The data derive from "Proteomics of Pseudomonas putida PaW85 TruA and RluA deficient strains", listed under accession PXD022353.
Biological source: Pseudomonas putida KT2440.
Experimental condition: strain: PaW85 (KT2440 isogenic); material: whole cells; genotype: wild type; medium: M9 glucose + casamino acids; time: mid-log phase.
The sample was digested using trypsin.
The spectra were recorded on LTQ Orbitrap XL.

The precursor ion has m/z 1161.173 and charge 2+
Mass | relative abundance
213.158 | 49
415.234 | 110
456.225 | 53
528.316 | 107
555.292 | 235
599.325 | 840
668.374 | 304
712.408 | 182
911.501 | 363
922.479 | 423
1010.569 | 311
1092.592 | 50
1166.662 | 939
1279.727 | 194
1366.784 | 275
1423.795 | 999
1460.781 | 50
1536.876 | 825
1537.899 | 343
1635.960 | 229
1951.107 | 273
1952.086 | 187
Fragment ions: 1423.795 y14, 1166.662 y11, 599.325 y5, 1536.876 y15, 911.501 y8, 1010.569 y9, 668.374 b7-H2O, 1366.784 y13, 1951.107 y19, 1635.960 y16, 712.408 y6, 415.234 internal PFAV, 528.316 internal PFAVL, 213.158 b2
Putative peptide: IVSAPFAVLGSIGVVAQLPNVNR (prob. 0.99)
Mods: none
Chemical formula: C106H177N29O29
Calculated monoisotopic mass: 2320.3267 Da
Cleavages seen: 11 of 22
Protein match: Inner membrane peptidase (sohB, Q88G04)
Residues: 181-203
Neutral mass: 2320.331 Da
Residues the ladder does not order: I1-V2, S3-A4, P5-A7, S11-I12, G13-V14, A16-Q17, P19-R23